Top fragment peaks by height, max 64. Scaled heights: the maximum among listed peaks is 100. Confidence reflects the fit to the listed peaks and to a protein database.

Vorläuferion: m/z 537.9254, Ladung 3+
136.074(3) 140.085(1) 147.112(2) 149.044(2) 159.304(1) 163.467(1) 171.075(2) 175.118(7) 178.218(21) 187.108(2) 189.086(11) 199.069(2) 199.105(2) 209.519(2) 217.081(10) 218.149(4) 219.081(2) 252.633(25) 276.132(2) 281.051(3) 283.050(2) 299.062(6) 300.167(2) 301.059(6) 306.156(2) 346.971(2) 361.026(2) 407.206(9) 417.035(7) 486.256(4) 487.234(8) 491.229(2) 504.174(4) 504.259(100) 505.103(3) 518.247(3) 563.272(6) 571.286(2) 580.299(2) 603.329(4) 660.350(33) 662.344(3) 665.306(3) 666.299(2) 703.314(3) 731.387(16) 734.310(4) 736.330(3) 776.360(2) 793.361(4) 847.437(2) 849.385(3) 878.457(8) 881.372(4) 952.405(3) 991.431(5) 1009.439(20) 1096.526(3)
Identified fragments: y(1) +R 175.118; y(2) +M 306.156; y(3) +T 407.206; y(4) +P 504.259; y(4)^2 252.633; y(5) +V 603.329; y(6) +G 660.350; y(7) +A 731.387; y(8) +F 878.457; y(10) +SM 1096.526; b(2) +SE 217.081; b(6) 734.310; b(7) +F 881.372; b(8) +A 952.405; b(9) +G 1009.439; y(4)-NH3 487.234; b(2)-H2O 199.069; b(9)-H2O 991.431; a(2) 189.086; internal PT 199.105; internal SM 219.081; internal FAG 276.132; internal GK[GG] 300.167
What it could be: {"SEGK[GG]SMFAGVPTMR": "99%"}
Modified residues: a diglycine remnant of ubiquitin on K4 | Chemical formula: C67H110N20O22S2 | Theoretical neutral mass: 1610.7545 Da | Matched intensity: 70% | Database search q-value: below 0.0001 | Protein's organism: Homo sapiens | Residues whose order the peaks leave open: S1-E2, G3-K4, S5-M6

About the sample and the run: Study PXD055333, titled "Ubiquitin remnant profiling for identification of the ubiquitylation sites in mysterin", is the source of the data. organism=Homo sapiens. Sample conditions: strain: HEK293T; material: cells; genotype: mysterin ATPase mutant (K2426A/K2775A) overexpression; extract: K-ε-GG ubiquitin remnant peptide enrichment. Digestion of the proteins employed trypsin. The instrument was Orbitrap Fusion Lumos, and the fragmentation method was HCD.